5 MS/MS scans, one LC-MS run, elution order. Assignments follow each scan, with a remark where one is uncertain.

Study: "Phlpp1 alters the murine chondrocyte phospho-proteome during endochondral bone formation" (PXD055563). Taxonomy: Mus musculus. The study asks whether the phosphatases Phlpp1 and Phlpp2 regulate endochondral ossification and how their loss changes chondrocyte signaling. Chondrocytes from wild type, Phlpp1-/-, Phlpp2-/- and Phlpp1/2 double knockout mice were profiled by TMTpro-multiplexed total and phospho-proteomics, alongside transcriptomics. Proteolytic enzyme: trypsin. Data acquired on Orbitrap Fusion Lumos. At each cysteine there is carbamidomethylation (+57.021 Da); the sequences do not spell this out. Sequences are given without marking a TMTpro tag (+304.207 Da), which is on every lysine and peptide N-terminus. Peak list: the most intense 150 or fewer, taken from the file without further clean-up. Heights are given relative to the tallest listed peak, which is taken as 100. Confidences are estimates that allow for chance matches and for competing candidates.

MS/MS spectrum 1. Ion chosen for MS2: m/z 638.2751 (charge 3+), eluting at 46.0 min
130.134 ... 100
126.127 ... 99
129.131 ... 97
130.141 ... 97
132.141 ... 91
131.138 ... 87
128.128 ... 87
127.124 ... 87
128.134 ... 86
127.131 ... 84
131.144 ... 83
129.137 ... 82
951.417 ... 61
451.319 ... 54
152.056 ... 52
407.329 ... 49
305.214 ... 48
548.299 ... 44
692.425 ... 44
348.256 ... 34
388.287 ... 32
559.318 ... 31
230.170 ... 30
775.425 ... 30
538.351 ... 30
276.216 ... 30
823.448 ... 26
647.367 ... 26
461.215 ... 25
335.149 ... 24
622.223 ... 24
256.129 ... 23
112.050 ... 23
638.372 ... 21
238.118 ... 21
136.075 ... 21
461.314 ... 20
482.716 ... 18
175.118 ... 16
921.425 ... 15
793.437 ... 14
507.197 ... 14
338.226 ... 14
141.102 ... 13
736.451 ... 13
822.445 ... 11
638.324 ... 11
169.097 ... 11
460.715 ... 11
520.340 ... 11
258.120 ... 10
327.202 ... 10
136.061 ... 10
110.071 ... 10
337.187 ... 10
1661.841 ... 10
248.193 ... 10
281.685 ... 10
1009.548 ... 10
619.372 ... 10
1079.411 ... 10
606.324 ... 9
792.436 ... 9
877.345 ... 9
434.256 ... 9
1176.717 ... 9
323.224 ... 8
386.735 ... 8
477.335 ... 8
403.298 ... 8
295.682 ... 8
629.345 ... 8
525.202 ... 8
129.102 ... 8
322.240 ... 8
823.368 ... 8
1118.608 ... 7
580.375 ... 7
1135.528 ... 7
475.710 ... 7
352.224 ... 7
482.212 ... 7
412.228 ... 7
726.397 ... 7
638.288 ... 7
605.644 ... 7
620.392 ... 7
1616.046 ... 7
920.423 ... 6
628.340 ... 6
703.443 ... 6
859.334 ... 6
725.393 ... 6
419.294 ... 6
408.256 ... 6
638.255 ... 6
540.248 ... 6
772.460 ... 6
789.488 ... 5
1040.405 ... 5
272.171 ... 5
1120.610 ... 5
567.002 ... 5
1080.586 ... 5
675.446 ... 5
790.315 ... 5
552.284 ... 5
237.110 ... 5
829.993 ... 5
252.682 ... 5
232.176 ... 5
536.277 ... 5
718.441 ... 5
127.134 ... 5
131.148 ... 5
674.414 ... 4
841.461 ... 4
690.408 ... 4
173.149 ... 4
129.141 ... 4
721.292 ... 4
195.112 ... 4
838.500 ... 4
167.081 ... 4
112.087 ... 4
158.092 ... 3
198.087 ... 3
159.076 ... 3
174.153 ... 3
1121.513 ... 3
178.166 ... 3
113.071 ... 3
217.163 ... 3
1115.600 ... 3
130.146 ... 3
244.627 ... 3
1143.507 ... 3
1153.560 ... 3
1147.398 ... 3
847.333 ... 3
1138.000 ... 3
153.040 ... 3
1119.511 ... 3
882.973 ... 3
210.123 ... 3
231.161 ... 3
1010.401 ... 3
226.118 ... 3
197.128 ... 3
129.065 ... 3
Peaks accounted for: 175.118 y1 +R | 335.149 y2 +C | 507.197 y4 +GD | 622.223 y5 +N[Deamidated] | 721.292 y6 +V | 434.256 b1 +E | 548.299 b2 +N | 647.367 b3 +V | 775.425 b4 +Q | 158.092 y1-NH3 | 790.315 y7-H2O | 877.345 y8-H2O | 619.372 a3 | 112.087 R-NH3 immonium | 136.075 Y immonium | 305.214 tag ion | 126.127 reporter | 127.124 reporter | 127.131 reporter | 127.134 reporter | 128.128 reporter | 128.134 reporter | 129.131 reporter | 129.137 reporter | 129.141 reporter | 130.134 reporter | 130.141 reporter | 130.146 reporter | 131.138 reporter | 131.144 reporter | 131.148 reporter | 132.141 reporter
Peptide candidates:
- ENVQY[Phospho]SSVN[Deamidated]GDCR, tentative

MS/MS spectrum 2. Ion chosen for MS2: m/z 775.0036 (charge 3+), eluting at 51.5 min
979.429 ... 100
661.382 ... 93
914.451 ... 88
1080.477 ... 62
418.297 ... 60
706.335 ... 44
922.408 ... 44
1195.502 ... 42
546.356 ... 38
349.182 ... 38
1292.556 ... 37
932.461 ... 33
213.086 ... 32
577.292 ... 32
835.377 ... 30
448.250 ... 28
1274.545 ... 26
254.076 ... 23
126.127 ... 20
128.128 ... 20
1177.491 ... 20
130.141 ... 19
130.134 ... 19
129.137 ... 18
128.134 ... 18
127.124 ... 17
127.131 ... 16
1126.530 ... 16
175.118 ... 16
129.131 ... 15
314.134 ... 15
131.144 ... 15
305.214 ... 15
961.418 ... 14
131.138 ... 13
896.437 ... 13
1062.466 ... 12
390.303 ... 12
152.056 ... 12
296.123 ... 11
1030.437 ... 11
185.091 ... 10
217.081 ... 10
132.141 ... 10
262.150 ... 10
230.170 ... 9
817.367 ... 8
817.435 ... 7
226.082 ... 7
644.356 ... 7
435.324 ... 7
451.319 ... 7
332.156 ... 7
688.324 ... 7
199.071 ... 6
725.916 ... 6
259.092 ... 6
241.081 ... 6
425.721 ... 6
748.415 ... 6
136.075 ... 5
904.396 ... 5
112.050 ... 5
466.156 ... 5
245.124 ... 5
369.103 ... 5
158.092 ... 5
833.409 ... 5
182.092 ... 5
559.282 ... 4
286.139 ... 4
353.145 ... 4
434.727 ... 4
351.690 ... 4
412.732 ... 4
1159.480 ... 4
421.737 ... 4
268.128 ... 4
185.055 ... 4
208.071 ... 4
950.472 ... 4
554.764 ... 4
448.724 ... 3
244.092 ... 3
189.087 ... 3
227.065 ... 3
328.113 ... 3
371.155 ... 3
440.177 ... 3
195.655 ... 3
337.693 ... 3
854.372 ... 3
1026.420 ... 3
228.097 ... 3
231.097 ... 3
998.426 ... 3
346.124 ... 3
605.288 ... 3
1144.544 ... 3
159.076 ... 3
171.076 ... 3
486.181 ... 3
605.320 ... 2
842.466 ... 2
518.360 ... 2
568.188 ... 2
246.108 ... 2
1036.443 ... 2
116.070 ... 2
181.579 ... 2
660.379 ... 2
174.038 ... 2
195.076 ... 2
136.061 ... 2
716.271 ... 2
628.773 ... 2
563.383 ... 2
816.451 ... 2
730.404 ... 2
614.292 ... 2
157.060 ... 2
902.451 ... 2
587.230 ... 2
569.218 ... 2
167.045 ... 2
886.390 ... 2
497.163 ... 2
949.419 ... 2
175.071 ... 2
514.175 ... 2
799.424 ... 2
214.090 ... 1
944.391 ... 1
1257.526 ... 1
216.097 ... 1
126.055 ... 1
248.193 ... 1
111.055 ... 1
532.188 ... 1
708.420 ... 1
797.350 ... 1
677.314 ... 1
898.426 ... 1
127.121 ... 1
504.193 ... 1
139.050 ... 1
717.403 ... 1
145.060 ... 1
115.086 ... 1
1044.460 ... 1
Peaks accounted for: 175.118 y1 +R | 262.150 y2 +S | 349.182 y3 +S | 448.250 y4 +V | 577.292 y5 +E | 706.335 y6 +E | 835.377 y7 +E | 922.408 y8 +S | 979.429 y9 +G | 1080.477 y10 +T | 1195.502 y11 +D | 1292.556 y12 +P | 418.297 b1 +L | 546.356 b2 +Q | 661.382 b3 +D | 748.415 b4 +S | 1030.437 b6 +S[Phospho]D | 158.092 y1-NH3 | 245.124 y2-NH3 | 332.156 y3-NH3 | 559.282 y5-H2O | 688.324 y6-H2O | 817.367 y7-H2O | 904.396 y8-H2O | 961.418 y9-H2O | 1062.466 y10-H2O | 1177.491 y11-H2O | 1274.545 y12-H2O | 644.356 b3-NH3 | 730.404 b4-H2O | 817.435 b5-H3PO4 | 932.461 b6-H3PO4 | 1144.544 b8-H3PO4 | 390.303 a1 | 518.360 a2 | 145.060 int. GS | 157.060 int. SS-H2O | 159.076 int. TG | 175.071 int. SS | 185.091 int. DP-CO | 189.087 int. DT-CO | 199.071 int. DT-H2O | 213.086 int. DP | 216.097 int. QD-CO | 217.081 int. DT | 228.097 int. TGS-H2O | 231.097 int. EE-CO | 241.081 int. EE-H2O | 244.092 int. QD | 246.108 int. TGS | 259.092 int. EE | 296.123 int. PDT-H2O | 314.134 int. PDT | 328.113 int. DPD | 346.124 int. SEE | 371.155 int. PDTG | 587.230 int. PDTGSE | 305.214 tag ion | 126.127 reporter | 127.121 reporter | 127.124 reporter | 127.131 reporter | 128.128 reporter | 128.134 reporter | 129.131 reporter | 129.137 reporter | 130.134 reporter | 130.141 reporter | 131.138 reporter | 131.144 reporter | 132.141 reporter | 214.090 int. DP isotope
Peptide candidates:
- LQDSS[Phospho]DPDTGSEEEVSSR at M+1, good

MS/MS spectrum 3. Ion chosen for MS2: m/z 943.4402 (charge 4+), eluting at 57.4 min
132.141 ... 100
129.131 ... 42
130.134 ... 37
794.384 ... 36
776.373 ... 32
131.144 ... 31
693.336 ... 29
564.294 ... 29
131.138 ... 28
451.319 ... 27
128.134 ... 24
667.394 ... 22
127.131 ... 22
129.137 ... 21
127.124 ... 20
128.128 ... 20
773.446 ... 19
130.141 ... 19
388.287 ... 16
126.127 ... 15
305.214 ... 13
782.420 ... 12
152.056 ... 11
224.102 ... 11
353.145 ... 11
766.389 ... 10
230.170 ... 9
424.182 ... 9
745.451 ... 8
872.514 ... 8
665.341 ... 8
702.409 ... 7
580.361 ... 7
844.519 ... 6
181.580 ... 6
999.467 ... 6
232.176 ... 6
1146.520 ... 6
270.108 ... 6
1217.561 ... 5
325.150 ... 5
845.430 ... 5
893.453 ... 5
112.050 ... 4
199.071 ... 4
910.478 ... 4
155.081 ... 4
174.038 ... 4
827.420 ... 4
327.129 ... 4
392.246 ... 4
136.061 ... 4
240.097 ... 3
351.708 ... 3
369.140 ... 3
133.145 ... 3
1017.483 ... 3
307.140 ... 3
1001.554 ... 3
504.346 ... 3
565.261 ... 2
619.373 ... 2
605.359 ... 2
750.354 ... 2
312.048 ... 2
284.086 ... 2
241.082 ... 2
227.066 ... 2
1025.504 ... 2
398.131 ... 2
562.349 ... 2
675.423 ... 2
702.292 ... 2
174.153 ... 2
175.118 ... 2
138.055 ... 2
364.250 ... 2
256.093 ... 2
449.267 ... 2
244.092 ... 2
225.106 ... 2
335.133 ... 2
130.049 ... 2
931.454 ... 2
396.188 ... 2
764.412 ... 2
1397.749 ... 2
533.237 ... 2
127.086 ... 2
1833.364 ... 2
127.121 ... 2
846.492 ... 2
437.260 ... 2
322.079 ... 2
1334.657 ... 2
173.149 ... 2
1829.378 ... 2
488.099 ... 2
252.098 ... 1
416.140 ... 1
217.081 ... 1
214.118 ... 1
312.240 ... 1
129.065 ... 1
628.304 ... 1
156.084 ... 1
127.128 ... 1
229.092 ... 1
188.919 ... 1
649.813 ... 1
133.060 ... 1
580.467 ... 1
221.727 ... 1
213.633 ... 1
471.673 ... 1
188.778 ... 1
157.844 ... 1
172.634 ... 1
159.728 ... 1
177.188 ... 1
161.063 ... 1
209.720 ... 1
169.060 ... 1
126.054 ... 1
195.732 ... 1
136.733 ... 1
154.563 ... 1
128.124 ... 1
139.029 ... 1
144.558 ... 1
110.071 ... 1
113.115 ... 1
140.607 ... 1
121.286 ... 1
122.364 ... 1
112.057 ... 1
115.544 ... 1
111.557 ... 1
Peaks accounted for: 451.319 y1 +K | 580.361 y2 +E | 667.394 y3 +S | 782.420 y4 +D | 910.478 y5 +Q | 1025.504 y6 +D | 392.246 b1 +S | 449.267 b2 +G | 564.294 b3 +D | 693.336 b4 +E | 794.384 b5 +T | 562.349 y2-H2O | 764.412 y4-H2O | 893.453 y5-NH3 | 776.373 b5-H2O | 1017.483 b8-H3PO4 | 1146.520 b9-H3PO4 | 1217.561 b10-H3PO4 | 364.250 a1 | 665.341 a4 | 766.389 a5 | 127.086 int. PG-CO | 155.081 int. PG | 199.071 int. SE-H2O | 217.081 int. SE | 244.092 int. DQ | 270.108 int. PGD | 322.079 int. PGS[Phospho] | 416.140 int. QGDD | 504.346 int. KA | 605.359 int. GDK | 619.373 int. DKA | 702.409 int. PGDK | 773.446 int. PGDKA | 872.514 int. PGDKAV | 305.214 tag ion | 126.127 reporter | 127.121 reporter | 127.124 reporter | 127.128 reporter | 127.131 reporter | 128.124 reporter | 128.128 reporter | 128.134 reporter | 129.131 reporter | 129.137 reporter | 130.134 reporter | 130.141 reporter | 131.138 reporter | 131.144 reporter | 132.141 reporter | 133.145 reporter
Peptide candidates:
- SGDETPGS[Phospho]EAPGDKAVEEQGDDQDSEK at M+1, firm

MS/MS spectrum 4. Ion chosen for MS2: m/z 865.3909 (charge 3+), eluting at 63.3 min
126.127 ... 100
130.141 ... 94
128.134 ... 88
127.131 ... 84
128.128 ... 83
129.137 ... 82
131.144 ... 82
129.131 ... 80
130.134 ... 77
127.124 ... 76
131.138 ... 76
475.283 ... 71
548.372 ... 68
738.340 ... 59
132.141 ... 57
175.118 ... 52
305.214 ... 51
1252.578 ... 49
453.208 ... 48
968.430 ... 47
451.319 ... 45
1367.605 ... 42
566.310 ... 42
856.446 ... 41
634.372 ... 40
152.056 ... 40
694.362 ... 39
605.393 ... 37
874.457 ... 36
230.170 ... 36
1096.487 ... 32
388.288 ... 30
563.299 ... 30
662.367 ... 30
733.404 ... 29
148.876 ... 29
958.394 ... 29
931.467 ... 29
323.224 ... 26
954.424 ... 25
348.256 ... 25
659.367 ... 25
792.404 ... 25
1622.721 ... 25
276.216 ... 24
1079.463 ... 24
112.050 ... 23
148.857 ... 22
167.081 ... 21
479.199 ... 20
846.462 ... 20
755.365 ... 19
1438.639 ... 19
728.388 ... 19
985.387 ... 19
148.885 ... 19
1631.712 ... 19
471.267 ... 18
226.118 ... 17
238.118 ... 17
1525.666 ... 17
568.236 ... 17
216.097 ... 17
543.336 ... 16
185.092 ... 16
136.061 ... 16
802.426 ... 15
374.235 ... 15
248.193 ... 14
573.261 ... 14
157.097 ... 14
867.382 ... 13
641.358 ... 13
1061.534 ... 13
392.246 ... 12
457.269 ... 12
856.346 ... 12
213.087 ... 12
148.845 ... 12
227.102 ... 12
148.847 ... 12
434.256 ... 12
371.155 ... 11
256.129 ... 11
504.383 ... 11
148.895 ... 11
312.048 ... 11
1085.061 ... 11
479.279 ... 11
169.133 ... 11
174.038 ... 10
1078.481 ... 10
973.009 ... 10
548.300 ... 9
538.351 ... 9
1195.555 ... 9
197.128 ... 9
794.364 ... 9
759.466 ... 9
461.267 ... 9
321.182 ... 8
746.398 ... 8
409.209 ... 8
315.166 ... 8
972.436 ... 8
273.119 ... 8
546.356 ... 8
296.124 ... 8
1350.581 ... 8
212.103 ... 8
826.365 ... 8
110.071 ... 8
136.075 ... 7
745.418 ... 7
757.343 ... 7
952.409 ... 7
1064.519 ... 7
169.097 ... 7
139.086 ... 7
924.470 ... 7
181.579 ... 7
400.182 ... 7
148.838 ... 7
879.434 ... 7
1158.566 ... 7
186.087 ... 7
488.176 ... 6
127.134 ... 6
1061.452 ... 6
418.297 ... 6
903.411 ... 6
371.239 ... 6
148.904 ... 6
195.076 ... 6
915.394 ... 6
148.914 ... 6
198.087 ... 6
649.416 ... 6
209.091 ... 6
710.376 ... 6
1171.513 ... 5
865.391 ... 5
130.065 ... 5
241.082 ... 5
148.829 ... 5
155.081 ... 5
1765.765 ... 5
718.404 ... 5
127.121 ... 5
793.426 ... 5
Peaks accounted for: 175.118 y1 +R | 453.208 y3 +YD | 568.236 y4 +D | 738.340 y6 +GL | 867.382 y7 +E | 968.430 y8 +T | 1096.487 y9 +Q | 1195.555 y10 +V | 1252.578 y11 +G | 1367.605 y12 +N[Deamidated] | 1438.639 y13 +A | 1525.666 y14 +S | 1622.721 y15 +P | 392.246 b1 +S | 573.261 b2 +T[Phospho] | 757.343 b4 +PS | 972.436 b6 +SQ | 273.119 y2-NH3 | 1078.481 y9-H2O | 1079.463 y9-NH3 | 1350.581 y12-NH3 | 475.283 b2-H3PO4 | 659.367 b4-H3PO4 | 746.398 b5-H3PO4 | 826.365 b5-H2O | 874.457 b6-H3PO4 | 954.424 b6-H2O | 865.391 precursor+++ | 238.118 int. PSA-H2O | 256.129 int. PSA | 371.155 int. PSAN[Deamidated] | 400.182 int. PSSQ | 136.075 Y immonium | 305.214 tag ion | 126.127 reporter | 127.121 reporter | 127.124 reporter | 127.131 reporter | 127.134 reporter | 128.128 reporter | 128.134 reporter | 129.131 reporter | 129.137 reporter | 130.134 reporter | 130.141 reporter | 131.138 reporter | 131.144 reporter | 132.141 reporter
Peptide candidates:
- ST[Phospho]PSSQPSAN[Deamidated]GVQTEGLDYDR, good

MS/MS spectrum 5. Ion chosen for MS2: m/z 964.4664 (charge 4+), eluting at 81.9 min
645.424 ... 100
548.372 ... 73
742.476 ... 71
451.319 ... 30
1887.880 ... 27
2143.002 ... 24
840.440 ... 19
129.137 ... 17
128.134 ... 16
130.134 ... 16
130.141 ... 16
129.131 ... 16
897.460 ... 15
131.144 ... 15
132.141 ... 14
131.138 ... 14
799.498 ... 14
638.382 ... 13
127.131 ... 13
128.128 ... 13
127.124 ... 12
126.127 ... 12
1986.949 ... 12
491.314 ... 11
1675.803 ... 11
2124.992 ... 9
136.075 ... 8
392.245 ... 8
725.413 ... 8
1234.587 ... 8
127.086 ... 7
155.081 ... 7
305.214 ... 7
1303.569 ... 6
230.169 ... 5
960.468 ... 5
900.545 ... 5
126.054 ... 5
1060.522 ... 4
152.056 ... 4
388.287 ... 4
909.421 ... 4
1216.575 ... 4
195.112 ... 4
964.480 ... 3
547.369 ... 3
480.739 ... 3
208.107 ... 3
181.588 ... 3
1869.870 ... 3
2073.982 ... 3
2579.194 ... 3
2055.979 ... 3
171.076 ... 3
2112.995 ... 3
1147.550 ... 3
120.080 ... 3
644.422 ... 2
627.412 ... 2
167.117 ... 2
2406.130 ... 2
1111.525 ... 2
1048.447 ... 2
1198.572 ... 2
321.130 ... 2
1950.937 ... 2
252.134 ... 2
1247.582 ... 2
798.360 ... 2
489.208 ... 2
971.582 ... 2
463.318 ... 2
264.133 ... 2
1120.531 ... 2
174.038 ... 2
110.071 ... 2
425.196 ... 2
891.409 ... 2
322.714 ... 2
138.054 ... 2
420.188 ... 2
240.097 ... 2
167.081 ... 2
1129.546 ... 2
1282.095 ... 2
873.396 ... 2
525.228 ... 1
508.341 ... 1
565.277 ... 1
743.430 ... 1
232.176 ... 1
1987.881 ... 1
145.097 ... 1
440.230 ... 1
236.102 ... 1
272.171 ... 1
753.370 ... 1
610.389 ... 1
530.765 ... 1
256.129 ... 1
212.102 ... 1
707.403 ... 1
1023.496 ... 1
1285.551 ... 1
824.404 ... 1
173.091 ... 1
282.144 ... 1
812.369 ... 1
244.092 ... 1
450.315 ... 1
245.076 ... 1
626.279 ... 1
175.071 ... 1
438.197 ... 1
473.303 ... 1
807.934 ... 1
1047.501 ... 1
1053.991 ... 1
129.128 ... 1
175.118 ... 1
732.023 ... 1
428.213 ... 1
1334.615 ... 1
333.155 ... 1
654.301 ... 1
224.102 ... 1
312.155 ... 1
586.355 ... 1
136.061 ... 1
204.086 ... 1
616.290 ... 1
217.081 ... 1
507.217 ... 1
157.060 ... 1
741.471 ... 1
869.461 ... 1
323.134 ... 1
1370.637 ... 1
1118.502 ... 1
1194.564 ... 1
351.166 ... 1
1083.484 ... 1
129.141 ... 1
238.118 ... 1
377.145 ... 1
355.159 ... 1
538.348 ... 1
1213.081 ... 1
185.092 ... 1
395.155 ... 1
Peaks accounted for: 451.319 y1 +K | 548.372 y2 +P | 645.424 y3 +P | 742.476 y4 +P | 799.498 y5 +G | 900.545 y6 +T | 971.582 y7 +A | 807.934 y14++ | 392.245 b1 +S | 491.314 b2 +V | 638.382 b3 +F | 725.413 b4 +S | 840.440 b5 +N[Deamidated] | 897.460 b6 +G | 627.412 y3-H2O | 473.303 b2-H2O | 707.403 b4-H2O | 463.318 a2 | 610.389 a3 | 869.461 a6 | 127.086 int. PG-CO | 145.097 int. TA-CO | 155.081 int. PG | 157.060 int. SS-H2O | 167.081 int. SP-H2O | 167.117 int. PP-CO | 173.091 int. TA | 175.071 int. SS | 185.092 int. SP | 195.112 int. PP | 238.118 int. TGP-H2O | 252.134 int. GPP | 256.129 int. TGP | 264.133 int. SPP-H2O | 282.144 int. SPP | 312.155 int. PDV | 654.301 int. PGMRPD | 120.080 F immonium | 136.075 Y immonium | 305.214 tag ion | 126.127 reporter | 127.124 reporter | 127.131 reporter | 128.128 reporter | 128.134 reporter | 129.128 reporter | 129.131 reporter | 129.137 reporter | 129.141 reporter | 130.134 reporter | 130.141 reporter | 131.138 reporter | 131.144 reporter | 132.141 reporter
Peptide candidates:
- SVFSN[Deamidated]GY[Phospho]SSPGMRPDVSSPPSSSSTATGPPPK, good